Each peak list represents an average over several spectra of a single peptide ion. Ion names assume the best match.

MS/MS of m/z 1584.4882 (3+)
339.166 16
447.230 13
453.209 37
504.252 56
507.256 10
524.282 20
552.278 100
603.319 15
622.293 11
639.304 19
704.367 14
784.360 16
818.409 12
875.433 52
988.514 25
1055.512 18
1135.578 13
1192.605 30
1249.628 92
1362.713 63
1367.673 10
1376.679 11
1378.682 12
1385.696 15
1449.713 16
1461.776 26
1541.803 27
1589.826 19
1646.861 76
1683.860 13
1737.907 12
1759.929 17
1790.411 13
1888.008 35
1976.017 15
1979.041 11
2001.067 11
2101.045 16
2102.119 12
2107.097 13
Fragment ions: y_5 (447.230), y_6 +G (504.252), y_7 +V (603.319), y_8 +T (704.367), y_9 +N (818.409), y_10 +G (875.433), y_11 +L (988.514), y_12 +F (1135.578), y_13 +G (1192.605), y_14 +G (1249.628), y_15 +L (1362.713), y_16 +V (1461.776), y_18 +GA (1589.826), y_19 +G (1646.861), y_20 +I (1759.929), y_22 +GA (1888.008), y_23 +I (2001.067), y_36^2 (1683.860), y_38^2 +NV (1790.411), b_3 +Q(pyro)VQ (339.166), b_4 +N (453.209), b_5 +V (552.278), b_6 +S (639.304), b_13 (1385.696), b_14 +R (1541.803), b_16 +PV (1737.907), b_18 +QI (1979.041), b_19 +Q (2107.097), y_31-NH3^2 (1378.682), b_6-NH3 (622.293), b_7-H2O (784.360), b_10-H2O (1055.512), b_13-H2O (1367.673), a_5 (524.282)
Possible sequences: {"Q(pyro)VQNVSYGTIVNVRPVQIQGGDDSNVIGAIGGAVLGGFLGNTVGGGTGR": "99%"}
Modifications: cyclisation to pyroglutamate on Q1
Calculated monoisotopic mass: 4750.4427 Da
Backbone bonds with an ion: 27 of 48
Taxon: Escherichia coli
Residues the ladder does not order: Q1-Q3, Y7-V11, N12-V13, P15-V16, Q17-I18, G20-V26, G28-A29, G32-A33, G45-R49

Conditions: Taxonomy: Escherichia coli. How were the ions fragmented? By HCD.